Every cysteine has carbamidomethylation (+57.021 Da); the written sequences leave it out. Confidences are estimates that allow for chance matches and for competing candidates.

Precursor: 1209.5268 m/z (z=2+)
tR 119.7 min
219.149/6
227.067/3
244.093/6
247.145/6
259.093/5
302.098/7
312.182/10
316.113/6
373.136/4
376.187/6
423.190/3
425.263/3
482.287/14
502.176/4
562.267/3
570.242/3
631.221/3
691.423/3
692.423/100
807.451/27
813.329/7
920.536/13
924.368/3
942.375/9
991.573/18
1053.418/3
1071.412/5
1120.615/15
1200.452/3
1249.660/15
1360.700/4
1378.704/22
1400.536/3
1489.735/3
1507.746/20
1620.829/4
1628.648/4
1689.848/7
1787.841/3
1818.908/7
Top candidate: GEDAEES[Phospho]LEEEEALDPLGIMR[Label:13C(6)], secure
Calculated mass: 2417.0289 Da
Precursor mass error: +4.2 ppm
Share of listed intensity explained: 88%
Cleavages seen: 16 of 20
From protein: HCLS1-binding protein 3 (HS1BP3, Q53T59)
Position in protein: 188-208
Neutral mass: 2417.039 Da
Order taken from the database: G1-D3, P16-L17, M20-R21
Interpreted peaks:
ion	m/z
y2+ +MR[Label:13C(6)]	312.182
y3+ +I	425.263
y4+ +G	482.287
y6+ +PL	692.423
y7+ +D	807.451
y8+ +L	920.536
y9+ +A	991.573
y10+ +E	1120.615
y11+ +E	1249.660
y12+ +E	1378.704
y13+ +E	1507.746
y14+ +L	1620.829
y15+ +S[Phospho]	1787.841
b3+ +GED	302.098
b4+ +A	373.136
b5+ +E	502.176
b6+ +E	631.221
y12-H2O+	1360.700
y13-H2O+	1489.735
y15-H3PO4+	1689.848
y16-H3PO4+	1818.908
b8-H3PO4+	813.329
b9-H3PO4+	942.375
b10-H3PO4+	1071.412
b11-H3PO4+	1200.452
b13-H3PO4+	1400.536
b15-H3PO4+	1628.648
internal EE	259.093
internal EDA	316.113

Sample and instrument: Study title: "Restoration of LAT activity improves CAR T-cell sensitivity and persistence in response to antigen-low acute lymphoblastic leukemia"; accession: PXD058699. Taxon: Homo sapiens. Sample conditions: strain: Jurkat (CD22BBz CAR clone) co-incubated with NALM6; material: cells; time: 15 min co-incubation; extract: phosphopeptides (TiO2 and Fe-NTA enrichment); fraction: high pH fraction 6. The proteins had been digested by trypsin. Run on Q Exactive HF-X, fragmented with HCD.